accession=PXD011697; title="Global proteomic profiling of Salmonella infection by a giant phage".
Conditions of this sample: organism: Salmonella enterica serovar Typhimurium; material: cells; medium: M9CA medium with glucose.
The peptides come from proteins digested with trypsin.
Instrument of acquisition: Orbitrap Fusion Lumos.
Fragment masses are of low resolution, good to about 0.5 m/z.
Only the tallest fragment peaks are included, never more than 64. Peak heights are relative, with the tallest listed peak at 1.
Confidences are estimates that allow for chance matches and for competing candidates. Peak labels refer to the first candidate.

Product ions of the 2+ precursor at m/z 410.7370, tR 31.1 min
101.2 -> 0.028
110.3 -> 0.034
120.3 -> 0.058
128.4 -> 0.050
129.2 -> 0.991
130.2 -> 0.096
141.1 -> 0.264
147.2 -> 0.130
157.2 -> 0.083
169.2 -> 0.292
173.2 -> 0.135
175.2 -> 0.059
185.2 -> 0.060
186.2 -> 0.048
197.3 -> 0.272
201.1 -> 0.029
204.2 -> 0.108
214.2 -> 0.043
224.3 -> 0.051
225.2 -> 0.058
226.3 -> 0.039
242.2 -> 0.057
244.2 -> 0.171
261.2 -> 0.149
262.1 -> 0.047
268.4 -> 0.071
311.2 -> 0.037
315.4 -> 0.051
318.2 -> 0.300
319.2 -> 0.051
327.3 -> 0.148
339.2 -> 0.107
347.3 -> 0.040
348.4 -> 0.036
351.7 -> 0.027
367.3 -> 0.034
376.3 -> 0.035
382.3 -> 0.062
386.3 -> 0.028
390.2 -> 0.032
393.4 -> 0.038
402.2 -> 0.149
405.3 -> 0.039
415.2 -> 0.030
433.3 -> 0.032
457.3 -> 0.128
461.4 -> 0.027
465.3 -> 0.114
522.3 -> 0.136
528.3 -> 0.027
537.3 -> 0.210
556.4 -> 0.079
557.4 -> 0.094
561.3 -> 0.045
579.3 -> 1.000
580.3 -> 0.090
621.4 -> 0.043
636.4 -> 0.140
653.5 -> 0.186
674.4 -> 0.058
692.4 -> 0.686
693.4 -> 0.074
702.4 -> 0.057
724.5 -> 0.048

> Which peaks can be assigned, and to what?
y7 579.3 | y1-H2O 129.2 | y8 692.4 | y4 318.2 | y3-NH3 244.2 | y3 261.2 | y6 522.3 | y1 147.2 | y5 465.3 | y2 204.2 | b4-NH3 339.2 | y7 isotope 580.3 | y8 isotope 693.4 | F immonium 120.3 | b2-NH3 225.2 | b8 674.4 | b2 242.2 | b2-H2O 224.3 | y7-H2O 561.3 | a2 214.2 | a1 101.2

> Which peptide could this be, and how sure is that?
KLGGFGGGK (0.99)

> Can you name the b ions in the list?
b2 and b8.

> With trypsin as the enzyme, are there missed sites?
No cut occurred after K1, so the count is 1.

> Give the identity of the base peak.
Peak at m/z 579.3, assigned y7: the last 7 residues (GGFGGGK), charge 1+.

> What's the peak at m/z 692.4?
The peak at m/z 692.4 comes from y8, that is, the last 8 residues (LGGFGGGK), charge 1+.